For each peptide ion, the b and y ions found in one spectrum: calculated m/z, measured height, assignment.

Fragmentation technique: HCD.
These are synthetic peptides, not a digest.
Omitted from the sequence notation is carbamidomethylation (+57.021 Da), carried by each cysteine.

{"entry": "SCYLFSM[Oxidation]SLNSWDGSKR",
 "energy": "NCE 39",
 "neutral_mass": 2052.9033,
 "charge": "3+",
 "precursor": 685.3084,
 "ions": [[175.119,78,"y1"],[224.137,7,"y4(2+)"],[248.070,100,"b2"],[303.214,8,"y2"],[390.246,8,"y3"],[411.133,27,"b3"],[447.267,94,"y4"],[562.294,36,"y5"],[748.374,32,"y6"],[835.406,41,"y7"],[949.449,53,"y8"],[1062.533,19,"y9"],[1149.565,29,"y10"],[1383.632,5,"y12"]]}

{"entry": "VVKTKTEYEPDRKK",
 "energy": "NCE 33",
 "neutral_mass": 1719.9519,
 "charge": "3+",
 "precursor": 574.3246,
 "ions": [[147.113,10,"y1"],[199.144,21,"b2"],[216.158,3,"y3(2+)"],[275.208,2,"y2"],[322.198,22,"y5(2+)"],[327.239,3,"b3"],[428.287,2,"b4"],[431.309,11,"y3"],[468.251,6,"y7(2+)"],[539.793,3,"b9(2+)"],[546.336,3,"y4"],[583.296,8,"y9(2+)"],[643.389,67,"y5"],[647.344,13,"y10(2+)"],[697.867,51,"y11(2+)"],[761.915,100,"y12(2+)"],[772.431,13,"y6"],[787.930,3,"b13(2+)"],[811.449,22,"y13(2+)"],[935.495,12,"y7"],[1064.537,7,"y8"],[1078.578,4,"b9"],[1165.585,11,"y9"]]}

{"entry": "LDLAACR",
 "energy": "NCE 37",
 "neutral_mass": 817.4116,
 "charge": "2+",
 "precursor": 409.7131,
 "ions": [[175.119,45,"y1"],[229.118,62,"b2"],[335.150,13,"y2"],[342.202,1,"b3"],[406.187,48,"y3"],[477.224,100,"y4"],[590.308,92,"y5"],[705.335,58,"y6"]]}

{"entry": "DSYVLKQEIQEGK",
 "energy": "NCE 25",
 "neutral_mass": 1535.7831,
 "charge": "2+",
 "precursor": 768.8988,
 "ions": [[147.113,15,"y1"],[203.066,6,"b2"],[204.134,73,"y2"],[333.177,45,"y3"],[366.130,85,"b3"],[461.235,36,"y4"],[465.198,100,"b4"],[480.261,8,"y8(2+)"],[482.243,2,"b8(2+)"],[536.803,23,"y9(2+)"],[538.785,2,"b9(2+)"],[574.320,25,"y5"],[578.282,32,"b5"],[586.338,37,"y10(2+)"],[602.814,2,"b10(2+)"],[667.335,3,"b11(2+)"],[667.869,42,"y11(2+)"],[695.846,2,"b12(2+)"],[703.362,26,"y6"],[706.377,4,"b6"],[711.385,74,"y12(2+)"],[831.421,57,"y7"],[834.436,14,"b7"],[959.516,62,"y8"],[963.478,18,"b8"],[1072.600,56,"y9"],[1076.562,14,"b9"],[1171.668,9,"y10"],[1204.621,5,"b10"]]}

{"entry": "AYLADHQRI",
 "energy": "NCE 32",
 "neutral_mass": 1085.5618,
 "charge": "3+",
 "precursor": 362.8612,
 "ions": [[132.102,25,"y1"],[235.108,9,"b2"],[277.164,51,"y4(2+)"],[288.203,13,"y2"],[334.677,36,"y5(2+)"],[370.196,77,"y6(2+)"],[416.262,76,"y3"],[426.738,29,"y7(2+)"],[553.320,100,"y4"],[668.347,55,"y5"],[739.385,96,"y6"]]}

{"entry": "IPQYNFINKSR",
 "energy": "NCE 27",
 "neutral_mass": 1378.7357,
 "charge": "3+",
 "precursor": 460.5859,
 "ions": [[211.144,4,"b2"],[252.648,2,"y4(2+)"],[262.151,4,"y2"],[390.246,7,"y3"],[439.746,4,"y7(2+)"],[504.289,33,"y4"],[521.277,22,"y8(2+)"],[585.307,28,"y9(2+)"],[616.309,9,"b5"],[633.833,100,"y10(2+)"],[763.377,4,"b6"],[764.441,2,"y6"],[878.484,4,"y7"],[1041.548,7,"y8"]]}

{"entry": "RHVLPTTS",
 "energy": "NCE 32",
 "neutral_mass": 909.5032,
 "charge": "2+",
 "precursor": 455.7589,
 "ions": [[106.050,6,"y1"],[207.098,16,"y2"],[253.664,10,"b4(2+)"],[294.167,7,"b2"],[302.190,6,"b5(2+)"],[393.236,22,"b3"],[405.198,12,"y4"],[506.320,100,"b4"],[704.420,20,"b6"],[805.468,3,"b7"]]}

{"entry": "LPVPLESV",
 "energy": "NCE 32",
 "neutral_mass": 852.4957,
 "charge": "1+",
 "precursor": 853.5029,
 "ions": [[118.086,4,"y1"],[205.118,3,"y2"],[211.144,47,"b2"],[310.213,9,"b3"],[334.161,9,"y3"],[407.265,9,"b4"],[447.245,3,"y4"],[520.349,5,"b5"],[544.298,100,"y5"],[643.366,4,"y6"],[649.392,7,"b6"],[736.424,3,"b7"],[740.419,6,"y7"]]}

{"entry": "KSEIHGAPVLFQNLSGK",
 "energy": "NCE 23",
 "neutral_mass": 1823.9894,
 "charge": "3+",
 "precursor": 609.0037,
 "ions": [[147.113,2,"y1"],[204.134,8,"y2"],[291.166,10,"y3"],[298.164,8,"b5(2+)"],[326.674,9,"b6(2+)"],[362.193,43,"b7(2+)"],[397.214,16,"y7(2+)"],[404.250,3,"y4"],[410.719,18,"b8(2+)"],[453.756,11,"y8(2+)"],[460.253,65,"b9(2+)"],[503.290,10,"y9(2+)"],[516.795,83,"b10(2+)"],[518.293,18,"y5"],[551.816,100,"y10(2+)"],[587.335,3,"y11(2+)"],[590.330,32,"b11(2+)"],[595.320,3,"b5"],[646.352,35,"y6"],[654.359,12,"b12(2+)"],[684.375,3,"y13(2+)"],[711.380,9,"b13(2+)"],[723.378,54,"b7"],[767.922,3,"b14(2+)"],[793.420,74,"y7"],[811.438,8,"b15(2+)"],[839.949,3,"b16(2+)"],[848.954,26,"y16(2+)"],[906.504,51,"y8"],[919.500,19,"b9"],[1005.573,9,"y9"],[1032.584,14,"b10"],[1102.625,25,"y10"],[1230.684,2,"y12"]]}

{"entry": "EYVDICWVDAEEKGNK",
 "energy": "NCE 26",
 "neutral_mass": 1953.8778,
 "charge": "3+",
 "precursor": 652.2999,
 "ions": [[147.113,3,"y1"],[293.113,16,"b2"],[318.177,5,"y3"],[388.201,3,"y7(2+)"],[445.714,6,"y8(2+)"],[446.272,6,"y4"],[495.249,8,"y9(2+)"],[507.209,2,"b4"],[575.315,6,"y5"],[588.288,23,"y10(2+)"],[668.304,94,"y11(2+)"],[704.357,4,"y6"],[724.846,40,"y12(2+)"],[775.394,11,"y7"],[782.359,100,"y13(2+)"],[831.893,48,"y14(2+)"],[890.421,27,"y8"],[913.425,2,"y15(2+)"],[989.490,17,"y9"],[1175.569,10,"y10"],[1335.600,2,"y11"]]}